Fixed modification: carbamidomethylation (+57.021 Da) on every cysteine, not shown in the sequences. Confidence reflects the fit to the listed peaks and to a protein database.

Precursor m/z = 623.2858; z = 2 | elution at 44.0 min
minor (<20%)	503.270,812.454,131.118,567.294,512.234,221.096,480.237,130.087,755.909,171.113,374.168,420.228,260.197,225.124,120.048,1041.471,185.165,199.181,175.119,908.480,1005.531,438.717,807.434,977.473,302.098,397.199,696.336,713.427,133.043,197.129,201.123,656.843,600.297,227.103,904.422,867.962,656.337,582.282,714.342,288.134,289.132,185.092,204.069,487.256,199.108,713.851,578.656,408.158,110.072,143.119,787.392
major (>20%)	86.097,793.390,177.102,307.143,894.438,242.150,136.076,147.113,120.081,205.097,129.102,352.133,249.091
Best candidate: GFM[Oxidation]TPEFICK (very strong, 99%)
Chemical formula: C56H84N12O16S2; Matched intensity: 66%; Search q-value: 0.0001; Measured neutral mass: 1244.557 Da; Residues whose order the peaks leave open: G1-F2
Ion assignments:
- imm. L/I, 86.10
- imm. F, 120.08
- y1-18, 129.10
- y1-17, 130.09
- imm. C(cam), 133.04
- y1, 147.11
- int. TP-28, 171.11
- a2, 177.10
- int. TP, 199.11
- b2, 205.10
- int. M[Oxidation]T-28, 221.10
- int. PE, 227.10
- int. M[Oxidation]T, 249.09
- b3-64, 288.13
- y2-18, 289.13
- y2, 307.14
- b3, 352.13
- int. PEF, 374.17
- y6^2, 397.20
- y3, 420.23
- y7-18^2, 438.72
- int. PEFI, 487.26
- y8-18^2, 512.23
- y4, 567.29
- y5, 696.34
- y6, 793.39
- y7, 894.44
- y8-64, 977.47
- y8, 1041.47

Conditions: Proteins were subjected to digestion with trypsin.